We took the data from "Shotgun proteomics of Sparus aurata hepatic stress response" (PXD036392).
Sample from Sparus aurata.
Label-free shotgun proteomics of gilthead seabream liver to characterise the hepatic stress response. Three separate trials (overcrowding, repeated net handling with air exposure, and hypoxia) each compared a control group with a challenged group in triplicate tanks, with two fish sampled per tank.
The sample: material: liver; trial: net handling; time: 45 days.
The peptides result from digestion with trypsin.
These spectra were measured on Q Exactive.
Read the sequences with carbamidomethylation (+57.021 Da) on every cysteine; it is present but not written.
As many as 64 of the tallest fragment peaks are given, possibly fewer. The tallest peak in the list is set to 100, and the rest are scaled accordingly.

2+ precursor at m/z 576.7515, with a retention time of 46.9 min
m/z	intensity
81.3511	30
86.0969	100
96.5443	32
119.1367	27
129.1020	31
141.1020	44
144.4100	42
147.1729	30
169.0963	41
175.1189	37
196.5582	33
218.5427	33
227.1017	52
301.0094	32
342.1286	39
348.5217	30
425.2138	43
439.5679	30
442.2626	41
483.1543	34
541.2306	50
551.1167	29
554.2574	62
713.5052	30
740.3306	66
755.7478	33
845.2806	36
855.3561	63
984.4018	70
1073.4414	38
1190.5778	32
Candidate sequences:
  APEDWEYSR, 99%
Modifications: none | Formula: C51H69N13O18 | Calculated mass: 1151.4884 Da | Bonds covered: 7 of 8 | Source protein: NADH-cytochrome b5 reductase (CYB5R3, A0A671XFI9) | Location: 263-271 | Precursor neutral mass: 1151.488 Da | Stretches of unproven order: Y7-S8
Marked peaks:
984.4018  y7
740.3306  y5
855.3561  y6
554.2574  y4
541.2306  y8^2
141.1020  a2
425.2138  y3
169.0963  b2
342.1286  int(PED)
175.1189  y1